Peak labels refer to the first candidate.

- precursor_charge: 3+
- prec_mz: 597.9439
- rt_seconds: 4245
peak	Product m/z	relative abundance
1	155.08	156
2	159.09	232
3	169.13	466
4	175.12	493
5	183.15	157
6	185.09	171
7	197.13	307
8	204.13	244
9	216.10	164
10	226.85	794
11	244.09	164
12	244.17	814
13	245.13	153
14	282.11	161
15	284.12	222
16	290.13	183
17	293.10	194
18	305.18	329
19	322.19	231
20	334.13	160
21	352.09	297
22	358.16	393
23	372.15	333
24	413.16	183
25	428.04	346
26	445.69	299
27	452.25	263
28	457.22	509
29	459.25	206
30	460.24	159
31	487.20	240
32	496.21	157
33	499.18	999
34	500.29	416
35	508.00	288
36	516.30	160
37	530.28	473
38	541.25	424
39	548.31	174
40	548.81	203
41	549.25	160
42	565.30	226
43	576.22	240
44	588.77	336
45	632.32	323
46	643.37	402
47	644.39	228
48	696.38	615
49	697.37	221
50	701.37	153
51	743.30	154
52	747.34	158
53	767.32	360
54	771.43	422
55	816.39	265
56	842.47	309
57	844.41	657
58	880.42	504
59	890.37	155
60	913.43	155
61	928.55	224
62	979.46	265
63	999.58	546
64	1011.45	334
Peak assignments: y1 +R at 175.12, y2 +F at 322.19, y3 +H at 459.25, y4 +A at 530.28, y5 +L at 643.37, y6 +Q at 771.43, y7 +A at 842.47, b2 +PG at 155.08, b3 +E at 284.12, b4 +E at 413.16, b5 +Y at 576.22
Peptide call: PGEEYMNEAQLAHFR
Estimated confidence: 0.99
Other possibilities: none found
Matched intensity: 17%
Backbone bonds with an ion: 11 of 14
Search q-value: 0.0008
Protein's organism: Escherichia coli
Neutral mass: 1790.810 Da

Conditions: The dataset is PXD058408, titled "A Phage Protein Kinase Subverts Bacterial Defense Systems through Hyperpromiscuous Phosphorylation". Species sampled: Escherichia coli. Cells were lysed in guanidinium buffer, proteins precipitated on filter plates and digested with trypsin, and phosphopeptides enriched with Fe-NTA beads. The sample: material: cells. Proteins were proteolysed with trypsin. Fragmentation type: HCD.